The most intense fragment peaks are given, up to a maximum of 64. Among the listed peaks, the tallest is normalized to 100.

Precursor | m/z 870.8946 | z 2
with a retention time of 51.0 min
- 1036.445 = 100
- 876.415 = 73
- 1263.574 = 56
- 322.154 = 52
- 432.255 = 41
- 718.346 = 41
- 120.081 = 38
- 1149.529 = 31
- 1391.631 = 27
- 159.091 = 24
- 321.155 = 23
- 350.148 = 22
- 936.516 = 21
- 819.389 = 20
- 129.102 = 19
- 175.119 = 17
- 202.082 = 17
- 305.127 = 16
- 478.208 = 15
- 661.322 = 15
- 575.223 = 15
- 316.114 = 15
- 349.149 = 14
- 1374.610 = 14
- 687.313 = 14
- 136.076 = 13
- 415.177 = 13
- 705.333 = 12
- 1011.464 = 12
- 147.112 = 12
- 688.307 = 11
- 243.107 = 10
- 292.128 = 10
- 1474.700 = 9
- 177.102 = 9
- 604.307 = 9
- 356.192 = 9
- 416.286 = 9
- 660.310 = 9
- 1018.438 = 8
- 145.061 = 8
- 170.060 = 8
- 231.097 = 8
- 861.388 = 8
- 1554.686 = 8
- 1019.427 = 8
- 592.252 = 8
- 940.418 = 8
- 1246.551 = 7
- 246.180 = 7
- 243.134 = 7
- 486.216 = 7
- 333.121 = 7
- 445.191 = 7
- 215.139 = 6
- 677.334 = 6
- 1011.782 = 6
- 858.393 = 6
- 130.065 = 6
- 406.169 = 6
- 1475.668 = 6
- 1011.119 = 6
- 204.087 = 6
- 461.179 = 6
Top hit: WYQNLC[+57.0215]GTGGGDSGIR
Conf.: 99%
Modified residues: carbamidomethylation on C6
Chemical formula: C73H109N23O25S
Calculated monoisotopic mass: 1739.7686 Da
Error: +3.5 ppm
Bonds covered: 12 of 15
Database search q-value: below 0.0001
Measured neutral mass: 1739.775 Da
Assignments:
* 136.076 = imm Y
* 145.061 = int(SG)
* 159.091 = imm W
* 175.119 = y1
* 243.107 = int(QN)
* 292.128 = int(YQ)
* 322.154 = a2
* 350.148 = b2
* 356.192 = int(QNL)
* 406.169 = int(YQN)
* 432.255 = y4
* 461.179 = b3-17
* 478.208 = b3
* 575.223 = b4-17
* 592.252 = b4
* 604.307 = y6
* 661.322 = y7
* 688.307 = b5-17
* 705.333 = b5
* 718.346 = y8
* 819.389 = y9
* 876.415 = y10
* 1018.438 = y11-18
* 1019.427 = y11-17
* 1036.445 = y11
* 1149.529 = y12
* 1246.551 = y13-17
* 1263.574 = y13
* 1374.610 = y14-17
* 1391.631 = y14
* 1554.686 = y15

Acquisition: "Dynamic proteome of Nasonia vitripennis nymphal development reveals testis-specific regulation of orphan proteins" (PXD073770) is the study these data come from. The sample was obtained from Nasonia vitripennis. The digestion used trypsin. MS instrument: Q Exactive HF.